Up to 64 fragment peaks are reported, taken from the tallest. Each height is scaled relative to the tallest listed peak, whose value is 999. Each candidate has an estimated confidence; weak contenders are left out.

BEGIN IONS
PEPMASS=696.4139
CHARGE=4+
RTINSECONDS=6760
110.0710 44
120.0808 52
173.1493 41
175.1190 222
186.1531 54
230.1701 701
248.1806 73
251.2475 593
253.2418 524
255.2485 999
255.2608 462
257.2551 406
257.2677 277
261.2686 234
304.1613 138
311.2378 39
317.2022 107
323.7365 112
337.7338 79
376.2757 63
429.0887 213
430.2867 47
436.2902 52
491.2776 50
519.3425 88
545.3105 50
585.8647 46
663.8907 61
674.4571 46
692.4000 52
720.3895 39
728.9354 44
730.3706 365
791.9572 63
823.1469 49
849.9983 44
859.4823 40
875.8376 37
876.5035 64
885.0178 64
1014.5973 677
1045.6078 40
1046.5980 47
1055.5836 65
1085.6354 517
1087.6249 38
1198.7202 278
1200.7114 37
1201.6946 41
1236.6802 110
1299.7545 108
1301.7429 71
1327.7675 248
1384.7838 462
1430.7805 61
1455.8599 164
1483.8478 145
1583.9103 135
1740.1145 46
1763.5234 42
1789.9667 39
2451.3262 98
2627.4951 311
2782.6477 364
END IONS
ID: (tmt)-SK(tmt)PQDALEGVVLK(tmt)PSLEER, probability 0.99
Modifications: a TMT 6/10/11-plex tag on the N-terminus, a TMT 6/10/11-plex tag on K2 and a TMT 6/10/11-plex tag on K13; Molecular formula: C115[13C]12H215N28[15N]3O37; Theoretical neutral mass: 2781.6209 Da; Error: +2.0 ppm; Bonds covered: 13 of 18; Protein match: ATPase family AAA domain containing 3A (A0A3Q2EJQ0); Residues whose order the peaks leave open: P3-D5, P14-E17
Ions assigned: 175.1190 y1, 304.1613 y2, 730.3706 y6, 1087.6249 y7, 1200.7114 y8, 1455.8599 y11, 885.0178 y14++, 317.2022 b1, 674.4571 b2, 337.7338 b2++, 1014.5973 b5, 1085.6354 b6, 1198.7202 b7, 1327.7675 b8, 1384.7838 b9, 1483.8478 b10, 791.9572 b11++, 876.5035 y14-NH3++, 230.1701 whole tag

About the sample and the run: The sample under study is from Cyprinodon variegatus. Recorded for this sample: run type: fraction series; material: liver; sex: male; TMT mix: 5 ethinyl estradiol 100 ng/L pools and 5 solvent control (DMSO) pools; time: 7 days exposure. The protein sample was treated with trypsin for digestion. The instrument was LTQ Orbitrap Elite.